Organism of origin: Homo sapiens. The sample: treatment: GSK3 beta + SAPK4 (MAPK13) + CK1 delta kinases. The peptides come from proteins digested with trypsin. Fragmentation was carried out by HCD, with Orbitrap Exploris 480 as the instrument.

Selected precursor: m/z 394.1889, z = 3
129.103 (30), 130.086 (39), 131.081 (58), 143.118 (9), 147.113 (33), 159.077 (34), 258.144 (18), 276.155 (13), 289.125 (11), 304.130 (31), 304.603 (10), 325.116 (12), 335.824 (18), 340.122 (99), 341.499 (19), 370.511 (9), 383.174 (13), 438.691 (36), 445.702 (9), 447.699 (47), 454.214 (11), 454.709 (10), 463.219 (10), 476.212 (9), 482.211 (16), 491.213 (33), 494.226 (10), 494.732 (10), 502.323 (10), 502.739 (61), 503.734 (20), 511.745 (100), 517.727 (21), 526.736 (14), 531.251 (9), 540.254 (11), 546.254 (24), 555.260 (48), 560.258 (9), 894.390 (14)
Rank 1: ASPQAADLLEK with a calcium ion in place of two protons (+37.947 Da) (unlocalised), probability 90%
Measured neutral mass: 1179.545 Da
Ions assigned:
147.113  y1
276.155  y2
502.323  y4
463.219  y8(2+)
511.745  y9(2+)
341.499  y9(3+)
555.260  y10(2+)
370.511  y10(3+)
159.077  b2
129.103  y1-18
130.086  y1-17
258.144  y2-18
454.214  y8-18(2+)
454.709  y8-17(2+)
502.739  y9-18(2+)
546.254  y10-18(2+)
131.081  a2